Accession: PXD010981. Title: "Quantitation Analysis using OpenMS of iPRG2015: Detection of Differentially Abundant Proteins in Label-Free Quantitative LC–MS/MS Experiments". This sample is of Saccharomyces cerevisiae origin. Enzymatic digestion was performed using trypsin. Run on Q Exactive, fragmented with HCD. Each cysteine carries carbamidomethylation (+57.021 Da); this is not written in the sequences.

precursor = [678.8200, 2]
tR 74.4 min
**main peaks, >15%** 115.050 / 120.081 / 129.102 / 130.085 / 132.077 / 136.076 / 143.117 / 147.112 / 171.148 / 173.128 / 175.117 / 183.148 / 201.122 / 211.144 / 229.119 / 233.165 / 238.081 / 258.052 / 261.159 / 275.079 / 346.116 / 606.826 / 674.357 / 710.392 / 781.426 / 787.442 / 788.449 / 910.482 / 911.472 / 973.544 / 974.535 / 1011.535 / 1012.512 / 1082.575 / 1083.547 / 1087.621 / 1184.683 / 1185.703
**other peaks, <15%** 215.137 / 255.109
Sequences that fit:
1. NCATEAGFFAIR - confident
Elemental formula: C59H89N17O18S
Monoisotopic mass: 1355.6292 Da
Precursor error: -2.8 ppm
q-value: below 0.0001
From protein: 26S proteasome subunit RPT4 (RPT4, P53549)
Residues: 393-404
Organism: Saccharomyces cerevisiae
Neutral mass: 1355.625 Da
Residues the ladder does not order: N1-C2, G7-I11
Labelled peaks: 175.117 y1, 710.392 y6, 781.426 y7, 910.482 y8, 1011.535 y9, 1082.575 y10, 275.079 b2, 346.116 b3, 258.052 b2-17, 120.081 imm(F)